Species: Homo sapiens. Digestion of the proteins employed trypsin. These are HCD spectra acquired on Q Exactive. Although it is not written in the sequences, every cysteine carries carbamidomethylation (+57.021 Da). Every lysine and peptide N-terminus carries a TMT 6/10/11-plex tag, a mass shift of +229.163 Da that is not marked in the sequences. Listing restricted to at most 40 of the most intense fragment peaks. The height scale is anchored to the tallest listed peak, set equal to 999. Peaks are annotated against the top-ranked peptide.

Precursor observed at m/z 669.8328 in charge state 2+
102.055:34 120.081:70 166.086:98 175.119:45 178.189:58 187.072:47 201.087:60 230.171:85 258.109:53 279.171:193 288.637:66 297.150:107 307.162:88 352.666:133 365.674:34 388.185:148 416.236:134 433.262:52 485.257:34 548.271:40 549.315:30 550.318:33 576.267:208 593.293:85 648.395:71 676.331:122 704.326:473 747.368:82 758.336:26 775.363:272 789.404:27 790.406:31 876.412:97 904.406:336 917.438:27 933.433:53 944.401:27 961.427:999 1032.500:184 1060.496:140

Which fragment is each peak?
- y1, 166.086
- y2, 279.171
- b2, 416.236
- b3, 576.267
- b4, 704.326
- b5, 775.363
- b6, 904.406
- b7, 961.427
- b8, 1060.496
- b5-NH3, 758.336
- b7-NH3, 944.401
- a3, 548.271
- a4, 676.331
- a5, 747.368
- a6, 876.412
- a7, 933.433
- a8, 1032.500
- internal EG, 187.072
- internal AE, 201.087
- internal AEG, 258.109
- imm(E), 102.055
- imm(F), 120.081
- whole tag, 230.171

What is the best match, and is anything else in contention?
1) GECQAEGVLF [0.99]

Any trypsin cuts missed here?
None present.

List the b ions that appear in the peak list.
b2, b3, b4, b5, b6, b7 and b8.